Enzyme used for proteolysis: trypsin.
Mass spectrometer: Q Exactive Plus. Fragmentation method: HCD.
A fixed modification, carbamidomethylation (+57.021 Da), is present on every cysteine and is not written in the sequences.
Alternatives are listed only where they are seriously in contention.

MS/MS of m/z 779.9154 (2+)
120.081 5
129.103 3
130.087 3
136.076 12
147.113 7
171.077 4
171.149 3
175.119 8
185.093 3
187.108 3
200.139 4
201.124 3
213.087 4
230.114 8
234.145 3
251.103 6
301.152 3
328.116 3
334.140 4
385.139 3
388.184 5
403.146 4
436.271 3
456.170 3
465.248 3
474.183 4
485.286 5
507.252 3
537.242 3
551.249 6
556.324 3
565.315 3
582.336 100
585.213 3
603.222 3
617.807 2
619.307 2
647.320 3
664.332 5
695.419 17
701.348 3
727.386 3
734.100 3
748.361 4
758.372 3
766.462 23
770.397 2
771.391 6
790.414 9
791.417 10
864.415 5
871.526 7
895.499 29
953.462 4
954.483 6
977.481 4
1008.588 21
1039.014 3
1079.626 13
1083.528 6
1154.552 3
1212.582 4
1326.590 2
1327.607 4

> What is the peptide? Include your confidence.
YSTQALEALPPNVR
Posterior probability: 99%

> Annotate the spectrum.
175.119 [y1] | 485.286 [y4] | 582.336 [y5] | 695.419 [y6] | 766.462 [y7] | 895.499 [y8] | 1008.588 [y9] | 1079.626 [y10] | 251.103 [b2] | 551.249 [b5] | 664.332 [b6] | 864.415 [b8] | 565.315 [y5-NH3] | 334.140 [b3-H2O] | 230.114 [int TQ] | 301.152 [int TQA] | 388.184 [int STQA] | 136.076 [imm. Y]

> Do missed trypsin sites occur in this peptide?
The peptide contains none.